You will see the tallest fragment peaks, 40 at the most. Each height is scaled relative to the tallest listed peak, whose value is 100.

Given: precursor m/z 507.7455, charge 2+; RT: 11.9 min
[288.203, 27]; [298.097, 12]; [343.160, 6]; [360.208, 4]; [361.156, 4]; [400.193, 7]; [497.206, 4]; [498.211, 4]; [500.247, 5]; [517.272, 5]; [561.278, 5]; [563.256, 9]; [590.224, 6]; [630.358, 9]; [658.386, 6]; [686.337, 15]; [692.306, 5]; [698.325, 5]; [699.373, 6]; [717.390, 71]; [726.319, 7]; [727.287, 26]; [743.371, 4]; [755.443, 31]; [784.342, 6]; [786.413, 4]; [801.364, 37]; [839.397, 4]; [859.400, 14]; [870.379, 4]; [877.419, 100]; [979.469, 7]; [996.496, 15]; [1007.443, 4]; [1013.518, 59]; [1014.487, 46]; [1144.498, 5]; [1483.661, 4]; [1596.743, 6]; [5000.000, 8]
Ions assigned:
288.203 → y2
298.097 → b2
343.160 → int(LND)
361.156 → int(C[+57.0215]SL)
498.211 → b4
500.247 → y4-NH3
517.272 → y4
630.358 → y5
699.373 → y6-H2O
717.390 → y6
727.287 → b6
877.419 → y7
Sequence: HC[+57.0215]SLNDLR
Conf.: 0.99
Molecular formula: C40H67N15O14S
Theoretical neutral mass: 1013.4713 Da
Precursor error: +5.1 ppm
Explained intensity: 45%
Backbone bonds with an ion: 5 of 7
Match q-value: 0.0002
Measured neutral mass: 1013.476 Da
Order not fixed by the main ion series: N5-D6, L7-R8

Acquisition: This sample is of Adineta vaga origin. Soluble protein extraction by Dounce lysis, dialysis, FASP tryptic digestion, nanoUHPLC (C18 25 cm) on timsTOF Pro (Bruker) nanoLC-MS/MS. The sample: material: whole animal soluble protein extract. Proteins were digested with trypsin. The instrument used was timsTOF Pro.